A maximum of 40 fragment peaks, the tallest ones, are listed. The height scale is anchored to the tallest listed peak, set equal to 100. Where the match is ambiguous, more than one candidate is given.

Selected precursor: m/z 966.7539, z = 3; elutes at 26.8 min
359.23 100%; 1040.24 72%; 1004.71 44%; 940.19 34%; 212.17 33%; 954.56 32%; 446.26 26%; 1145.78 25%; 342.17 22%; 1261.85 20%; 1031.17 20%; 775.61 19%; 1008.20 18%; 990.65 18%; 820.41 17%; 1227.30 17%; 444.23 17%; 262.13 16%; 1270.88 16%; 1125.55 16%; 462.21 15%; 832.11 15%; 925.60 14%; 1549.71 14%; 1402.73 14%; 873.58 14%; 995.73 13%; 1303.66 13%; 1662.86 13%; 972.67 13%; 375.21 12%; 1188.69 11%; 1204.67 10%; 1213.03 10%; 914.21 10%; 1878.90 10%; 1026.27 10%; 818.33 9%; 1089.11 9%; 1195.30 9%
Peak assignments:
262.13  y2
359.23  y3
446.26  y4
820.41  y7
954.56  b10
1188.69  b12
1303.66  b13
1402.73  b14
1549.71  b15
775.61  b15^2
1662.86  b16
832.11  b16^2
1878.90  b18
940.19  b18^2
1004.71  b19^2
1040.24  b20^2
1145.78  b22^2
1227.30  b23^2
1270.88  b24^2
342.17  y3-NH3
1125.55  y20-H2O^2
873.58  b17-H2O^2
995.73  b19-H2O^2
1031.17  b20-H2O^2
1261.85  b24-H2O^2
Candidate peptides:
  VSSAGQTEGHPHDVM(+15.99)ITDEAPNYSPNE (0.99)
Modified residues: oxidation on M15; Formula: C120H180N34O48S; Calculated mass: 2897.2410 Da; Error: -0.4 ppm; Explained intensity: 75%; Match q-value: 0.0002; Neutral mass: 2897.240 Da; Residues whose order the peaks leave open: V1-H10, P11-H12, T17-D18, P21-N22, N26-E27

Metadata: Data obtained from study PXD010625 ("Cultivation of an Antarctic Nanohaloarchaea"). Sample conditions: run type: fraction series; organism: Candidatus Nanohaloarchaeum antarcticus with Halorubrum lacusprofundi (enrichment co-culture); material: cells (whole cell protein extract); extract: SDS-PAGE gel slice, in-gel trypsin digest; fraction: gel slice 52-95 kDa. Protease used: trypsin. Data were collected on Orbitrap Fusion Lumos. MS2 resolution: low (0.5 m/z tolerance).